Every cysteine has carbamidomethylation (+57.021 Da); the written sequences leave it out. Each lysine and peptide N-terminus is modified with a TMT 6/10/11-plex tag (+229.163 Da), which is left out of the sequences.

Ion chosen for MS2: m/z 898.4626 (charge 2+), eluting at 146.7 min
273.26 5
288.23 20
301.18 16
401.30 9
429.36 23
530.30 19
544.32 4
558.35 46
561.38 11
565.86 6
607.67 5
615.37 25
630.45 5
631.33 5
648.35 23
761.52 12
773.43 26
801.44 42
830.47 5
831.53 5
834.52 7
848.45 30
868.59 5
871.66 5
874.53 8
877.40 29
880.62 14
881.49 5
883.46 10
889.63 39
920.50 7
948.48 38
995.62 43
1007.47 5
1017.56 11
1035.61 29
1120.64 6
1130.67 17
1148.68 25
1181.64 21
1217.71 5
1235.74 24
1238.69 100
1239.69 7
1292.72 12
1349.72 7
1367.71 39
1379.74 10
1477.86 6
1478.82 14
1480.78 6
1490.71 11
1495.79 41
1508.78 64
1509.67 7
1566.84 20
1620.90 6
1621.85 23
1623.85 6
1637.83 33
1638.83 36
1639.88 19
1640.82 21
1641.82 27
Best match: AQEGWFSLSGSELR - very strong, 99%
Mods: only the fixed ones | Calculated monoisotopic mass: 1794.9104 Da | Precursor mass error: +0.2 ppm | Backbone bonds with an ion: 13 of 13 | From protein: Arf-GAP with Rho-GAP domain, ANK repeat and PH domain-containing protein 1 (ARAP1, Q96P48) | Position in protein: 879-892 | Precursor neutral mass: 1794.911 Da | Order not fixed by the main ion series: none
Fragment assignments: 273.26 (a1) | 288.23 (y2) | 301.18 (b1) | 401.30 (a2) | 429.36 (b2) | 530.30 (a3) | 544.32 (y5-NH3) | 558.35 (b3) | 561.38 (y5) | 615.37 (b4) | 630.45 (y6-H2O) | 648.35 (y6) | 761.52 (y7) | 773.43 (a5) | 801.44 (b5) | 830.47 (y8-H2O) | 848.45 (y8) | 889.63 (p-H2O++) | 920.50 (a6) | 948.48 (b6) | 995.62 (y9) | 1007.47 (a7) | 1017.56 (b7-H2O) | 1035.61 (b7) | 1120.64 (a8) | 1130.67 (b8-H2O) | 1148.68 (b8) | 1181.64 (y10) | 1217.71 (b9-H2O) | 1235.74 (b9) | 1238.69 (y11) | 1239.69 (y11 isotope) | 1292.72 (b10) | 1349.72 (y12-H2O) | 1367.71 (y12) | 1379.74 (b11) | 1477.86 (y13-H2O) | 1478.82 (y13-NH3) | 1480.78 (a12) | 1490.71 (b12-H2O) | 1495.79 (y13) | 1508.78 (b12) | 1509.67 (b12 isotope) | 1621.85 (b13)

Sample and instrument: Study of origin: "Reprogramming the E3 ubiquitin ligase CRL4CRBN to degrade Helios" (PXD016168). Sampled organism(s): Homo sapiens. Conditions of this sample: run type: fraction series; strain: Jurkat; material: cells; health: T-cell acute lymphoblastic leukemia cell line; time: 4 hours; tmt channels: vehicle (DMSO) x3, ALV1 1 µM, ALV2 1 µM; fraction: 24. Cleaved with trypsin. Fragmentation was carried out by CID, with Orbitrap Fusion Lumos as the instrument. Expect fragment mass errors of up to 0.5 m/z.